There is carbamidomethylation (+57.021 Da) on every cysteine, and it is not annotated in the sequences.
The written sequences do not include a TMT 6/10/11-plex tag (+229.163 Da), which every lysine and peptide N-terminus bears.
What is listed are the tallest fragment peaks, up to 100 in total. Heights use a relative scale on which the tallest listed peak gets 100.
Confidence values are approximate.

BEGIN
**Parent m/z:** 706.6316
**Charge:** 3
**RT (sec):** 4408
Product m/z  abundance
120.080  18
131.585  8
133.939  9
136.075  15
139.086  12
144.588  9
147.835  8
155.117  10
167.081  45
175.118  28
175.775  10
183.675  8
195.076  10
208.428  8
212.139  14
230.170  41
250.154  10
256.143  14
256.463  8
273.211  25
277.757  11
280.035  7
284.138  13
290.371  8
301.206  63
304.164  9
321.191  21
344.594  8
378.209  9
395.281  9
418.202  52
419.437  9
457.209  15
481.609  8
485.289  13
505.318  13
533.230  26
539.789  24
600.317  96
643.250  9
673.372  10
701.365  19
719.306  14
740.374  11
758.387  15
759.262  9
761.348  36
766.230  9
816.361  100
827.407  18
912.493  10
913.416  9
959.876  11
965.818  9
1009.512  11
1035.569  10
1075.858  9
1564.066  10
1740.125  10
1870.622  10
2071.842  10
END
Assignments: 175.12 y1 +R, 418.20 y3 +QD, 533.23 y4 +D, 719.31 y5 +W, 816.36 y6 +P, 913.42 y7 +P, 457.21 y7²⁺, 301.21 b1 +A, 485.29 b3 +PS, 600.32 b4 +D, 701.37 b5 +T, 758.39 b6 +G, 740.37 b6-H2O, 827.41 b7-H3PO4, 273.21 a1, 673.37 a5, 256.14 PW-CO internal, 284.14 PW internal, 230.17 cleaved tag
Peptide: APSDTGS[Phospho]LS[Phospho]PPWDQDR (99%)
PTMs: phosphorylation on S7 and phosphorylation on S9 | Chemical formula: C81[13C]4H131N22[15N]O36P2 | Monoisotopic mass: 2116.8707 Da | Error: +1.1 ppm | Share of listed intensity explained: 54% | Protein: Melanoma inhibitory activity protein 2 (MIA2, Q96PC5) | Residues: 1196-1211 | Protein's organism: Homo sapiens | Order not shown by the fragments: P2-S3, S7-S9, Q14-D15

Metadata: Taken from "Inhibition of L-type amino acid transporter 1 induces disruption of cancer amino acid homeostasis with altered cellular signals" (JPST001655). Sample from Homo sapiens. Peptides were produced with trypsin as the protease. Note that the instrument was Q Exactive.